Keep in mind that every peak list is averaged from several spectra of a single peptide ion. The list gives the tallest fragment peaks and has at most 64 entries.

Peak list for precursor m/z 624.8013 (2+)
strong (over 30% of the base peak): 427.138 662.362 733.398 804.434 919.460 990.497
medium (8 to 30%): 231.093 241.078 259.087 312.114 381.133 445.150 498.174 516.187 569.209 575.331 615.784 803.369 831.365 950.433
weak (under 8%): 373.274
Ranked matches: {"EEADAASSDILK": "99%"}
Matched peaks:
* 231.093 = a2
* 241.078 = b2-H2O
* 259.087 = b2
* 312.114 = b3-H2O
* 373.274 = y3
* 427.138 = b4-H2O
* 445.150 = b4
* 498.174 = b5-H2O
* 516.187 = b5
* 569.209 = b6-H2O
* 575.331 = y5
* 615.784 = precursor-H2O^2+
* 662.362 = y6
* 733.398 = y7
* 804.434 = y8
* 919.460 = y9
* 990.497 = y10

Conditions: Organism of origin: Zea mays. Note that fragmentation was by CID.